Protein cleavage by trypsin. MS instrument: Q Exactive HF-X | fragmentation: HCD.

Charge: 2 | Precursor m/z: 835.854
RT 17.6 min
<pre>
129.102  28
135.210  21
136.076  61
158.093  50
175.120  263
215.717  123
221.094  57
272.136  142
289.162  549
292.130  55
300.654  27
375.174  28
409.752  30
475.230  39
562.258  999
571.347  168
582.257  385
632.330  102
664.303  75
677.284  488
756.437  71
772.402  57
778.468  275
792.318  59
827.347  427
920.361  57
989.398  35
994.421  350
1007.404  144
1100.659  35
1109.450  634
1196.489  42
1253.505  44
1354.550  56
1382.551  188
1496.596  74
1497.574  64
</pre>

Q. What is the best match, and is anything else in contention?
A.
1. YGATDRSQDDSGENR (high)

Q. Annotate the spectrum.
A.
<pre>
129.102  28 none
135.210  21 none
136.076  61 immonium Y
158.093  50 y1-NH3
175.120  263 y1
215.717  123 none
221.094  57 b2
272.136  142 y2-NH3
289.162  549 y2
292.130  55 b3
300.654  27 none
375.174  28 none
409.752  30 none
475.230  39 y4
562.258  999 y5
571.347  168 none
582.257  385 y10^2
632.330  102 none
664.303  75 b6
677.284  488 y6
756.437  71 none
772.402  57 none
778.468  275 none
792.318  59 y7
827.347  427 precursor-NH3^2
920.361  57 y8
989.398  35 y9-H2O
994.421  350 b9
1007.404  144 y9
1100.659  35 none
1109.450  634 b10
1196.489  42 b11
1253.505  44 b12
1354.550  56 a13
1382.551  188 b13
1496.596  74 b14
1497.574  64 none
</pre>

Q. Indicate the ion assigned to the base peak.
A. The annotation at m/z 562.258 is y5, which stands for the last 5 residues (SGENR), charge 1+.

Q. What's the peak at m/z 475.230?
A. m/z 475.230 is labelled y4, which refers to the last 4 residues (GENR), charge 1+.